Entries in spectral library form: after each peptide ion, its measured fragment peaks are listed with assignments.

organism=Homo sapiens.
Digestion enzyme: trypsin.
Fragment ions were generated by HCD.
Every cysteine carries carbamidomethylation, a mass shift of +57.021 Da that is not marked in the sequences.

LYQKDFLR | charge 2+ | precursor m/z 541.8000
111.116, Intensität 40
115.191, Intensität 17
119.050, Intensität 21
124.185, Intensität 24
129.103, Intensität 165
133.416, Intensität 25
136.076, Intensität 974 Y immonium
161.247, Intensität 23
166.120, Intensität 23
175.119, Intensität 360 y1
181.097, Intensität 83
239.151, Intensität 124
240.135, Intensität 147
249.160, Intensität 1000 a2
275.101, Intensität 38
277.154, Intensität 182 b2
284.010, Intensität 171
288.203, Intensität 79 y2
292.129, Intensität 221 internal YQ
315.040, Intensität 43
355.163, Intensität 45
394.725, Intensität 376 y6-H2O²⁺
395.219, Intensität 626 y6-NH3²⁺
422.466, Intensität 45
435.272, Intensität 719 y3
467.744, Intensität 60
485.262, Intensität 307 y7²⁺
550.300, Intensität 751 y4
678.394, Intensität 992 y5
728.758, Intensität 42
779.529, Intensität 43
780.785, Intensität 44
788.445, Intensität 196 y6-H2O
789.437, Intensität 356
790.427, Intensität 134
806.454, Intensität 906 y6
969.518, Intensität 165 y7
Confidence: 90%

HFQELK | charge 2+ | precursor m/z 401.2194
110.072, Intensität 1000 H immonium
114.092, Intensität 153
120.082, Intensität 52 F immonium
129.094, Intensität 34
129.103, Intensität 769 y1-H2O
130.087, Intensität 406 y1-NH3
147.114, Intensität 594 y1
175.120, Intensität 153
187.146, Intensität 46
199.058, Intensität 99
225.077, Intensität 33
225.111, Intensität 403
239.090, Intensität 34
240.136, Intensität 70
242.188, Intensität 47 y2-H2O
257.141, Intensität 267 a2
258.111, Intensität 36 internal QE
260.198, Intensität 535 y2
276.138, Intensität 169 internal FQ
285.136, Intensität 630 b2
322.190, Intensität 114
350.167, Intensität 36
371.193, Intensität 36 internal QEL
371.234, Intensität 77 y3-H2O
395.185, Intensität 338 b3-H2O
405.180, Intensität 258 internal FQE
406.944, Intensität 35
413.196, Intensität 227 b3
459.251, Intensität 106
499.293, Intensität 36 y4-H2O
500.274, Intensität 104 y4-NH3
514.244, Intensität 163 a4
517.303, Intensität 91 y4
542.239, Intensität 963 b4
627.332, Intensität 149 a5
655.323, Intensität 217 b5
664.370, Intensität 586 y5
673.333, Intensität 44
717.339, Intensität 50
831.384, Intensität 43
Confidence: 98%

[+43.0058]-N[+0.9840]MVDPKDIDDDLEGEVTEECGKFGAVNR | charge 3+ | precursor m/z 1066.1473
129.102, Intensität 294
175.119, Intensität 181 y1
226.155, Intensität 375 internal PK
289.162, Intensität 175 y2
290.081, Intensität 1000 b2
304.130, Intensität 151
341.182, Intensität 284 internal DPK
359.192, Intensität 311
388.230, Intensität 180 y3
454.266, Intensität 140 internal PKDI
472.276, Intensität 443
486.164, Intensität 151 b4-H2O
504.755, Intensität 177 y9²⁺
516.289, Intensität 468 y5
569.290, Intensität 149 internal PKDID
633.796, Intensität 142 y11²⁺
635.340, Intensität 152
642.756, Intensität 174 b11-H2O²⁺
663.357, Intensität 600 y6
684.322, Intensität 375 y12²⁺
733.856, Intensität 162 y13²⁺
799.346, Intensität 399
826.888, Intensität 288 y15²⁺
848.474, Intensität 404 y8
898.416, Intensität 386
912.434, Intensität 243
1008.504, Intensität 620 y9
1022.626, Intensität 502
1041.473, Intensität 260
1137.549, Intensität 533 y10
1227.533, Intensität 219
1234.545, Intensität 273 y22²⁺
1266.590, Intensität 409 y11
1302.514, Intensität 468 b11
1347.120, Intensität 342 y24²⁺
1367.636, Intensität 854 y12
1466.706, Intensität 362 y13
1547.810, Intensität 142
1652.766, Intensität 310 y15
1781.804, Intensität 159 y16
Confidence: 98%

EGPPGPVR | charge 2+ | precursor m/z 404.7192
102.055, Intensität 31 a1
113.096, Intensität 10
116.071, Intensität 20
127.087, Intensität 42 internal GP-CO
141.066, Intensität 24
155.081, Intensität 34 internal GP
169.061, Intensität 49 b2-H2O
175.119, Intensität 95 y1
183.077, Intensität 20
187.071, Intensität 39 b2
212.132, Intensität 12
212.137, Intensität 80
238.119, Intensität 32
263.161, Intensität 107 y5²⁺
266.113, Intensität 252 b3-H2O
311.687, Intensität 554 y6²⁺
335.171, Intensität 44
363.166, Intensität 30 b4-H2O
371.240, Intensität 112 y3
392.193, Intensität 30
420.188, Intensität 12 b5-H2O
428.261, Intensität 436 y4
508.288, Intensität 20 y5-NH3
525.314, Intensität 1000 y5
622.367, Intensität 97 y6
710.367, Intensität 21
Confidence: 99%

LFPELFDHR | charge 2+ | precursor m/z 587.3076
110.072, Intensität 175 H immonium
120.081, Intensität 596 F immonium
120.089, Intensität 36
129.103, Intensität 161
130.087, Intensität 37
136.076, Intensität 104
147.113, Intensität 44
159.078, Intensität 23
159.091, Intensität 43
171.989, Intensität 22
175.119, Intensität 251 y1
185.165, Intensität 30
199.108, Intensität 225 internal PE-CO
201.124, Intensität 38
215.141, Intensität 25
220.808, Intensität 23
225.100, Intensität 27
227.103, Intensität 436 internal PE
233.166, Intensität 474 a2
261.160, Intensität 51 b2
274.015, Intensität 41
284.010, Intensität 40
284.195, Intensität 24
294.168, Intensität 38 y2-H2O
312.143, Intensität 44
312.178, Intensität 1000 y2
329.480, Intensität 29
340.188, Intensität 188 internal PEL
427.206, Intensität 40 y3
448.223, Intensität 31 y7-H2O²⁺
457.231, Intensität 767 y7²⁺
530.767, Intensität 44 y8²⁺
574.272, Intensität 240 y4
590.320, Intensität 35
602.285, Intensität 145 internal PELFD
687.357, Intensität 495 y5
694.329, Intensität 35
762.818, Intensität 48
816.397, Intensität 314 y6
913.452, Intensität 765 y7
Confidence: 99%

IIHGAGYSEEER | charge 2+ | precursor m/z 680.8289
101.071, Intensität 24
102.055, Intensität 22 E immonium
110.071, Intensität 858 H immonium
129.102, Intensität 130
136.075, Intensität 169 Y immonium
138.066, Intensität 42
147.076, Intensität 47
147.112, Intensität 40
158.092, Intensität 38 y1-NH3
166.061, Intensität 24
167.093, Intensität 38 internal HG-CO
175.119, Intensität 201 y1
195.087, Intensität 217 internal HG
199.180, Intensität 167 a2
223.108, Intensität 73
227.175, Intensität 47 b2
244.092, Intensität 39
248.114, Intensität 57
251.149, Intensität 68 internal IH
266.124, Intensität 63 internal HGA
279.147, Intensität 31
304.162, Intensität 166 y2
308.171, Intensität 64 internal IHG
346.224, Intensität 85 b3-H2O
364.234, Intensität 291 b3
421.255, Intensität 61 b4
492.293, Intensität 42 b5
551.276, Intensität 36
558.736, Intensität 106 y10-H2O²⁺
567.743, Intensität 1000 y10²⁺
624.282, Intensität 22 y11²⁺
624.782, Intensität 23 y11²⁺ M+1
649.271, Intensität 68
812.335, Intensität 55 y6
836.456, Intensität 45
869.362, Intensität 192 y7
940.400, Intensität 214 y8
997.421, Intensität 647 y9
1109.531, Intensität 45
1134.475, Intensität 167 y10
Confidence: 99%